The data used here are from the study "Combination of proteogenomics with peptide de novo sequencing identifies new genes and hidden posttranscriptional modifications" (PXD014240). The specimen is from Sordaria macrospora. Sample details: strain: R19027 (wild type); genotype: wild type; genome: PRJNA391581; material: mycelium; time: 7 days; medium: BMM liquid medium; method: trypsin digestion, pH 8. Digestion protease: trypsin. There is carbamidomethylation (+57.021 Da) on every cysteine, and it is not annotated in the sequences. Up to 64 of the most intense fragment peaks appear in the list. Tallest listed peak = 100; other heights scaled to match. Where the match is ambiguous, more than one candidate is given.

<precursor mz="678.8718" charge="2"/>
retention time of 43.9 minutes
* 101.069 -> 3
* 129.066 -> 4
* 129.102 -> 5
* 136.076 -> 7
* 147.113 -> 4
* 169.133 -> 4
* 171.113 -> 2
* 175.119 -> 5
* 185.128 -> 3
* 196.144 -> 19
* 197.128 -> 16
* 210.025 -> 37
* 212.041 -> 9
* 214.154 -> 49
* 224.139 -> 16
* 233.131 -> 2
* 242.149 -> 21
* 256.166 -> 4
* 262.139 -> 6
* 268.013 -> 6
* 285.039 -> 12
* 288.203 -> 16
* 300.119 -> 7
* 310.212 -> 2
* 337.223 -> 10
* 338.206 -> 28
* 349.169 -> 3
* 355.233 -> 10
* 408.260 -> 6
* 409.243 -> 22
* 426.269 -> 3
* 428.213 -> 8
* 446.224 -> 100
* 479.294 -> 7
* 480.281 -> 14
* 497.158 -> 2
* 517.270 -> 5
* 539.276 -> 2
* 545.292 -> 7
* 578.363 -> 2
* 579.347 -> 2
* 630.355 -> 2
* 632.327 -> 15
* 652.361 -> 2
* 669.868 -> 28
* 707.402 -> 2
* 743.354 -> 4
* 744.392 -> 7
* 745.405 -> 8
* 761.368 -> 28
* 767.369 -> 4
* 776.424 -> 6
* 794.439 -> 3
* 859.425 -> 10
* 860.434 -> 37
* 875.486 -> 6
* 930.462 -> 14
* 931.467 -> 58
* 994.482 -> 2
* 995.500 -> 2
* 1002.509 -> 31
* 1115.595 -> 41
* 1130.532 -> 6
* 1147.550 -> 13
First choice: QILAAVESVPSDK
Probability: 0.99
Mods: none
Chemical formula: C59H101N15O21
Calculated mass: 1355.7296 Da
Mass error: -0.4 ppm
Share of listed intensity explained: 74%
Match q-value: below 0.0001
Taxon: Sordaria macrospora
Identified fragments: 446.224 is y4, 931.467 is y9, 214.154 is a2, 1115.595 is y11, 860.434 is y8, 1002.509 is y10, 761.368 is y7, 669.868 is precursor-H2O++, 338.206 is b3-NH3, 409.243 is b4-NH3, 242.149 is b2, 197.128 is internal VP, 224.139 is b2-H2O, 632.327 is y6, 480.281 is b5-NH3, 337.223 is b3-H2O, 355.233 is b3, 428.213 is y4-H2O, 479.294 is b5-H2O, 300.119 is internal PSD, 545.292 is y5, 262.139 is y2, 408.260 is b4-H2O, 129.102 is y1-H2O, 147.113 is y1, 743.354 is y7-H2O, 169.133 is internal VP-CO, 256.166 is internal LAA, 101.069 is a1, 349.169 is y3, 426.269 is b4, 185.128 is internal LA, 794.439 is b8-H2O, 578.363 is b6-H2O, 707.402 is b7-H2O, 171.113 is internal AV, 579.347 is b6-NH3